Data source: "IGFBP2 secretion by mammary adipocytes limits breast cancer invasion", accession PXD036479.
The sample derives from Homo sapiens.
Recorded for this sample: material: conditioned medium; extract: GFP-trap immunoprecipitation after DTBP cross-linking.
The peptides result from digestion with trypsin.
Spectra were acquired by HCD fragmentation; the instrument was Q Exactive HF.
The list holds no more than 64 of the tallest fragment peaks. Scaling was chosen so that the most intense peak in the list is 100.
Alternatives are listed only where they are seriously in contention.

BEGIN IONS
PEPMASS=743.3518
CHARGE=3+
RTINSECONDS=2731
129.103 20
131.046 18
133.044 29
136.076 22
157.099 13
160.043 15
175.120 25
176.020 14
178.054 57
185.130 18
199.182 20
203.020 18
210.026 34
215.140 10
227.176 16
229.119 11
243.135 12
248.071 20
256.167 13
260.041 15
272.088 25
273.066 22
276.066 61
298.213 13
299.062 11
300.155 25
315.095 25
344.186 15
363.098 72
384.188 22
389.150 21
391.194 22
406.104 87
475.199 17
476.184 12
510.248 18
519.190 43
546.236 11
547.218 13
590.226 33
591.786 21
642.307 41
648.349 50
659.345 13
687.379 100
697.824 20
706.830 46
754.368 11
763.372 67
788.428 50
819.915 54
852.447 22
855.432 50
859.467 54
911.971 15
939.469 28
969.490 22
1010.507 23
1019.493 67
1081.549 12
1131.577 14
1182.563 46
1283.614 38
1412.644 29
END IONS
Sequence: (carb)-SC(cam)DLALLETYC(cam)ATPAKSER, probability 0.90
Chemical formula: C92H150N26O34S2
Precursor error: +3.9 ppm
Cleavages seen: 15 of 18
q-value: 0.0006
Species: Homo sapiens
Observed mass: 2227.034 Da
Residues whose order the peaks leave open: P14-K16, S17-E18
Labelled peaks: 175.12 = y1 | 391.19 = y3 | 687.38 = y6 | 788.43 = y7 | 859.47 = y8 | 1019.49 = y9 | 510.25 = y9 2+ | 1182.56 = y10 | 591.79 = y10 2+ | 1283.61 = y11 | 642.31 = y11 2+ | 1412.64 = y12 | 706.83 = y12 2+ | 763.37 = y13 2+ | 819.92 = y14 2+ | 855.43 = y15 2+ | 911.97 = y16 2+ | 969.49 = y17 2+ | 131.05 = b1 | 406.10 = b3 | 519.19 = b4 | 590.23 = b5 | 697.82 = y12-H2O 2+ | 754.37 = y13-H2O 2+ | 273.07 = b2-H2O | 185.13 = internal-LA | 199.18 = internal-LL-CO | 215.14 = internal-LE-CO | 227.18 = internal-LL | 229.12 = internal-DL | 243.14 = internal-LE | 248.07 = internal-C(cam)D-CO | 276.07 = internal-C(cam)D | 298.21 = internal-LAL | 300.16 = internal-DLA | 344.19 = internal-LET | 389.15 = internal-C(cam)DL | 133.04 = Imm-C(cam) | 136.08 = Imm-Y